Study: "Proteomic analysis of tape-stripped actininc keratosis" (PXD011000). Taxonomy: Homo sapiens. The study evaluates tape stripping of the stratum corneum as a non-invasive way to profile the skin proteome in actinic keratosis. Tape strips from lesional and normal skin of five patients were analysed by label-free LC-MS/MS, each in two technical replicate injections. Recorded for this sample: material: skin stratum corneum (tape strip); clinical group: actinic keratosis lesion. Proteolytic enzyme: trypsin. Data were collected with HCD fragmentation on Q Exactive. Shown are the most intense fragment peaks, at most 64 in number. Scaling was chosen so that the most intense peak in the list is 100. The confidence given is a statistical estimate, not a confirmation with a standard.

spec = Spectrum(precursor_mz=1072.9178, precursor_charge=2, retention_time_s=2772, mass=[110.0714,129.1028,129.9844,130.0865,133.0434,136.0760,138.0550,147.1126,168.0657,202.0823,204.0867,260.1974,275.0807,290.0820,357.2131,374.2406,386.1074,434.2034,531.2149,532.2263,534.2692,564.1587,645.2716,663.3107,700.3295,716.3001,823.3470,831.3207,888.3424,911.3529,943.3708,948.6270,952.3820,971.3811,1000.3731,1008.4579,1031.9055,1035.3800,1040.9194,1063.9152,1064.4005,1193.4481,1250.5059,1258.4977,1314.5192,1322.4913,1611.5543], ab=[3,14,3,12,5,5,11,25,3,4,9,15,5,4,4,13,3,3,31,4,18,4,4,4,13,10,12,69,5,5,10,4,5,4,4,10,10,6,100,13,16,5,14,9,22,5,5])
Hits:
* GSDRDGGADGM[Oxidation]SAEC[Carbamidomethyl]EC[Carbamidomethyl]NIK, probability 0.99
Mods: oxidation on M11, carbamidomethylation on C15 and carbamidomethylation on C17
Chemical formula: C79H129N27O37S3
Theoretical neutral mass: 2143.8205 Da
Mass error: +0.3 ppm
Intensity explained: 82%
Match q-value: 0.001
From protein: Desmoglein-1 (DSG1, Q02413)
Location: 239-258
Protein's organism: Homo sapiens
Annotated peaks: 147.1126: y1, 260.1974: y2, 374.2406: y3, 534.2692: y4, 663.3107: y5, 823.3470: y6, 952.3820: y7, 1314.5192: y11, 943.3708: y17²⁺, 531.2149: b5, 716.3001: b8, 831.3207: b9, 888.3424: b10, 1035.3800: b11, 1193.4481: b13, 1322.4913: b14, 1611.5543: b16, 129.1028: y1-H2O, 130.0865: y1-NH3, 357.2131: y3-NH3, 1250.5059: y11-CH4SO, 971.3811: b11-CH4SO, 1258.4977: b14-CH4SO, 1040.9194: precursor-CH4SO²⁺, 1063.9152: precursor-H2O²⁺, 1064.4005: precursor-NH3²⁺, 275.0807: int C[Carbamidomethyl]N, 290.0820: int EC[Carbamidomethyl], 133.0434: imm. C(cam)